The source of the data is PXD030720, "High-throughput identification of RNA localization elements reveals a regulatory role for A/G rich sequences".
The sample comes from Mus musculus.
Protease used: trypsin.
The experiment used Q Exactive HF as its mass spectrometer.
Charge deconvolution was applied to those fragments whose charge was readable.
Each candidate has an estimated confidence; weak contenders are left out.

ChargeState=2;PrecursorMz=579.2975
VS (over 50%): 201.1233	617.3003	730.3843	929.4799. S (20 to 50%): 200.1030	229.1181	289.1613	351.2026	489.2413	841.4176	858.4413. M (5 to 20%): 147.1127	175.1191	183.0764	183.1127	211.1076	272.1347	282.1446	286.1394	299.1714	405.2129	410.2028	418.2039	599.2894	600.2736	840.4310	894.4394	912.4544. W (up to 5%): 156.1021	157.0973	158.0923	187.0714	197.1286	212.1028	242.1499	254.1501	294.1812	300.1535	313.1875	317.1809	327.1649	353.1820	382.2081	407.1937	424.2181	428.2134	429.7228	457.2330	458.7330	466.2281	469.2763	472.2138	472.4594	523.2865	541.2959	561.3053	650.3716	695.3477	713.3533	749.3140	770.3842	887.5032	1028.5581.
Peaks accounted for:
* 158.0923 = y1-NH3
* 175.1191 = y1
* 200.1030 = int(AQ)
* 201.1233 = a2
* 211.1076 = b2-H2O
* 229.1181 = b2
* 242.1499 = int(QL)
* 272.1347 = y2-NH3
* 282.1446 = b3-H2O
* 289.1613 = y2
* 299.1714 = int(VAQ)
* 300.1535 = b3
* 313.1875 = int(AQL)
* 410.2028 = b4-H2O
* 418.2039 = y3
* 428.2134 = b4
* 429.7228 = y7^2
* 472.2138 = y4-NH3
* 489.2413 = y4
* 523.2865 = b5-H2O
* 541.2959 = b5
* 599.2894 = y5-H2O
* 600.2736 = y5-NH3
* 617.3003 = y5
* 713.3533 = y6-NH3
* 730.3843 = y6
* 840.4310 = y7-H2O
* 841.4176 = y7-NH3
* 858.4413 = y7
* 912.4544 = y8-NH3
* 929.4799 = y8
Top hit: EVAQLQAENR [confident, 99%]
Modifications: none | Chemical formula: C47H80N16O18 | Calculated mass: 1156.5836 Da | Precursor error: -2.8 ppm | Explained intensity: 83% | Bond coverage: 8 of 9 | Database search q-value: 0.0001 | From protein: Threonine--tRNA ligase 2, cytoplasmic (Tars3, Q8BLY2) | Precursor neutral mass: 1156.580 Da